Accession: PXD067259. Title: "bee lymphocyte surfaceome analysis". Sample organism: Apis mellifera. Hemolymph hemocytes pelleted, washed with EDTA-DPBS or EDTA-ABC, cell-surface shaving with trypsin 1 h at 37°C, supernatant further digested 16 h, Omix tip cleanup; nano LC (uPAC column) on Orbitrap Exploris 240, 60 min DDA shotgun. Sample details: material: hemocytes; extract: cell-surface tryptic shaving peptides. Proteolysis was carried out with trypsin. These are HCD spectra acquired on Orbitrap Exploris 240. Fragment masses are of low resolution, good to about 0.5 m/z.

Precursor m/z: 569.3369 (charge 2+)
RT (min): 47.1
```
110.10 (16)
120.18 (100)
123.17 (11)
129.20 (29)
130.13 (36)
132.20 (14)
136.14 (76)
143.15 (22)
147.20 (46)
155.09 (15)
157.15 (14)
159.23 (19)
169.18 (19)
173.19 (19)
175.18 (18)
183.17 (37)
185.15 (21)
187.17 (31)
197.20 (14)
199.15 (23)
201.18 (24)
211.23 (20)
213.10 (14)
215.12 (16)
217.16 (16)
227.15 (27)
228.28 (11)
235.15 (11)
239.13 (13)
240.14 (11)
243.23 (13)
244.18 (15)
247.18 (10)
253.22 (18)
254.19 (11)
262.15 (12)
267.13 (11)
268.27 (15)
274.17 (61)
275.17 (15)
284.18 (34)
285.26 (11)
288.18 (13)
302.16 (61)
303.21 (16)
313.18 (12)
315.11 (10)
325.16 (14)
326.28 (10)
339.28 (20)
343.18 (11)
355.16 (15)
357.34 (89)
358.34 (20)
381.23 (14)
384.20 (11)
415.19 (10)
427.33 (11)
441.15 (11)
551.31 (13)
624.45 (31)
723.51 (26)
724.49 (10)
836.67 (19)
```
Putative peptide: DWLVGPIPIK, 99%
PTMs: none; Elemental formula: C56H88N12O13; Theoretical neutral mass: 1136.6594 Da; Error: -0.1 ppm; Cleavages seen: 5 of 9; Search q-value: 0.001; Precursor neutral mass: 1136.659 Da; Specificity: one end was not made by the enzyme
Annotated peaks: y3 = 357.34, b2 = 302.16, a2 = 274.17, y1 = 147.20, y1-NH3 = 130.13, b2-H2O or y5^2 = 284.18, y6 = 624.45, y1-H2O = 129.20, y7 = 723.51, y3-H2O = 339.28, y3 isotope = 358.34, y8 = 836.67, imm(W) = 159.23, y2-NH3 = 243.23, y7 isotope = 724.49, b3 = 415.19